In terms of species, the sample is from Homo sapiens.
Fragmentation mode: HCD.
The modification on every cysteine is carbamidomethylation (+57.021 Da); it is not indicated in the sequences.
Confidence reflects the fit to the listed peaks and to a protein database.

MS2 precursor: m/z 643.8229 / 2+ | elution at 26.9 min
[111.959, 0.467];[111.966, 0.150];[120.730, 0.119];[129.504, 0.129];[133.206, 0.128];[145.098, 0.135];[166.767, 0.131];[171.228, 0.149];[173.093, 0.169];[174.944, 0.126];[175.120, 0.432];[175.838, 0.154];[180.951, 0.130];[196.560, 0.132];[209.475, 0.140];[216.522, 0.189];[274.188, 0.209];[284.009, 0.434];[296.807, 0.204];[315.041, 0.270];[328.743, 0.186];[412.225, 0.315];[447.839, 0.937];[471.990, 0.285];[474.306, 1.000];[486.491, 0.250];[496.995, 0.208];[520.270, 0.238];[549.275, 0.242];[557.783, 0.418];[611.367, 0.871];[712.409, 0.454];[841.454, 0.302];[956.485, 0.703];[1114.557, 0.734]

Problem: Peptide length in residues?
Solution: 12 residues.

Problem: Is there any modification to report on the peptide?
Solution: The answer is no.

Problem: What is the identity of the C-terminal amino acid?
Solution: Arginine [R].

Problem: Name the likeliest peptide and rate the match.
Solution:
  ATGTDETHSLVR: very high

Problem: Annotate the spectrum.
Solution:
y4	474.306
y5	611.367
y10	1114.557
y8	956.485
y6	712.409
y1	175.120
y10^2+	557.783
y7-18^2+	412.225
y7	841.454
y10-17^2+	549.275
y9-18^2+	520.270
y2	274.188
b2	173.093
a2	145.098